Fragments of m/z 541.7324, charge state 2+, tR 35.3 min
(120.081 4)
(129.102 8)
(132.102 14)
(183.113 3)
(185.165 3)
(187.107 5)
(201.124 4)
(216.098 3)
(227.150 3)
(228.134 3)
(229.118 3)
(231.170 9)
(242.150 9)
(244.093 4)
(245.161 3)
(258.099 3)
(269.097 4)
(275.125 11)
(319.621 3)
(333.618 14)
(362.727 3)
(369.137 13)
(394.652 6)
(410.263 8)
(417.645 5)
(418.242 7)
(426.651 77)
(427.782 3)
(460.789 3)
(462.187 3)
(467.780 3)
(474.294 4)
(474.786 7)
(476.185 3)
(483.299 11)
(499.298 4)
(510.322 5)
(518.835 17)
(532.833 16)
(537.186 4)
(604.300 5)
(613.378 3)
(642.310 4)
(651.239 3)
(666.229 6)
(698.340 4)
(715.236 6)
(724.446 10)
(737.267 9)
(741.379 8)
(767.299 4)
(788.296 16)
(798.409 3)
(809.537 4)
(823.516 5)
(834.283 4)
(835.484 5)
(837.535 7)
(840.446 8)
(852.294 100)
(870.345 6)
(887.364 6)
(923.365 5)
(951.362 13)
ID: HHM[Oxidation]DEADVL (confidence 99%)
Calculated mass: 1081.4499 Da; Precursor error: +0.4 ppm; Explained intensity: 56%; Bond coverage: 6 of 8; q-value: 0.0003; From protein: Phospholipid-transporting ATPase ABCA1 (ABCA1, O95477); Neutral mass: 1081.450 Da; Order taken from the database: M3-D4
Annotation:
m/z 132.102: y1
m/z 231.170: y2
m/z 269.097: b4²⁺
m/z 275.125: b2
m/z 333.618: b5²⁺
m/z 369.137: b6²⁺
m/z 417.645: b7-H2O²⁺
m/z 426.651: b7²⁺
m/z 476.185: b8²⁺
m/z 537.186: b4
m/z 666.229: b5
m/z 737.267: b6
m/z 788.296: b7-CH4SO
m/z 834.283: b7-H2O
m/z 852.294: b7
m/z 887.364: b8-CH4SO
m/z 923.365: a8
m/z 951.362: b8

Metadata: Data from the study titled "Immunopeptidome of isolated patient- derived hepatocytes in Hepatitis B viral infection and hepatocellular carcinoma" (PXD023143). In terms of species, the sample is from Homo sapiens. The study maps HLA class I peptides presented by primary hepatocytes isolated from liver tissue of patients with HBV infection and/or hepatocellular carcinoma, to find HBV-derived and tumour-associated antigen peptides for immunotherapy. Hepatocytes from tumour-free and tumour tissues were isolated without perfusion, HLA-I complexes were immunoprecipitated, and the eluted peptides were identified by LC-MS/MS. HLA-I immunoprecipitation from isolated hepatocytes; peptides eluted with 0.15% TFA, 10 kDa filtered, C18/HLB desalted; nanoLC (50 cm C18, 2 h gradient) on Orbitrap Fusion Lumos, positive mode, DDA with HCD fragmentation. Take into account that no protease digestion was applied to these peptides. The measurements used Orbitrap Fusion Lumos as the mass spectrometer and HCD for fragmentation.